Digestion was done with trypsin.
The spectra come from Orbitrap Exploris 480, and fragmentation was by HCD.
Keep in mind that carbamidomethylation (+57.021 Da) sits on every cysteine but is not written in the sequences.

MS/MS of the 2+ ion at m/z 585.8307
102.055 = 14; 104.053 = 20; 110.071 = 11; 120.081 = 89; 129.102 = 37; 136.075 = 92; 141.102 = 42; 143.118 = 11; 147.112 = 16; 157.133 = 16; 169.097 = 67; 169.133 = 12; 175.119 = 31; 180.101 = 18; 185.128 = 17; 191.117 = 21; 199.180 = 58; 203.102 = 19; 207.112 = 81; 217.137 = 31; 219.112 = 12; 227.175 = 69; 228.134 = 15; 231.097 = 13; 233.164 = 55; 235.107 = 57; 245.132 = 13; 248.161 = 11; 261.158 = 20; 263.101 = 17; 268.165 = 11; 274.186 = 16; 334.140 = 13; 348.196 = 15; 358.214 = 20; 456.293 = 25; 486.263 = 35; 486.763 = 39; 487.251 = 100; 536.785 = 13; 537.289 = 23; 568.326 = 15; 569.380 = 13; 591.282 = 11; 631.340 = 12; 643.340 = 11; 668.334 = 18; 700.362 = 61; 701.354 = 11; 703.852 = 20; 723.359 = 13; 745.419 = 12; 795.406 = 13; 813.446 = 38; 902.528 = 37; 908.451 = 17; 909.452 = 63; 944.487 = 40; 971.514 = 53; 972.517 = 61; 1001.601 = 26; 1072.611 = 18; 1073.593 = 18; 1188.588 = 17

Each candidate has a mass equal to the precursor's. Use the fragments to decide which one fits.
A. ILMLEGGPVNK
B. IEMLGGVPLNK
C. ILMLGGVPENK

The answer is C. Number of matched b and y ions: 7 for A, 4 for B and 9 for C.

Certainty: 99%
Peaks accounted for:
- 102.055: Imm-E
- 104.053: Imm-M
- 129.102: y1-H2O
- 147.112: y1
- 199.180: a2
- 227.175: b2
- 228.134: LGG internal
- 261.158: y2
- 358.214: b3
- 487.251: y4
- 643.340: y6
- 700.362: y7
- 813.446: y8
- 944.487: y9